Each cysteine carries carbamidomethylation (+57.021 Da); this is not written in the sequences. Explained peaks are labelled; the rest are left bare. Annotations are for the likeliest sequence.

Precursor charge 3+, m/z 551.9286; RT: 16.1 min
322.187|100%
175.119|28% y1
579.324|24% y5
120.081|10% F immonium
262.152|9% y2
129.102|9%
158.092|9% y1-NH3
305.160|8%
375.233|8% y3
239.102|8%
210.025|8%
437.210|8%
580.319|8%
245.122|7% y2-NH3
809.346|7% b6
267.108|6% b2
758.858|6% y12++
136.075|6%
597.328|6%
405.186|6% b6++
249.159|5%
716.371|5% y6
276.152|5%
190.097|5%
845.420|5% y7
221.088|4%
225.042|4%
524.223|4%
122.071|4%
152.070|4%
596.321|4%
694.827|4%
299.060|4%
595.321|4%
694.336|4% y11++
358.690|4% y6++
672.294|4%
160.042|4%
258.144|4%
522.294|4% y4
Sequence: HEERQD[Methyl]EHGFISR 0.55; else HEE[Methyl]RQDEHGFISR 0.30
Same sequence; the site is what is uncertain.

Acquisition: Organism of origin: Mus musculus. Recorded for this sample: strain: C57BL/6J; material: retina; extract: global proteome (no glycan enrichment). The digest was prepared with trypsin. The instrument in this experiment was LTQ Orbitrap Velos; ions were fragmented by HCD.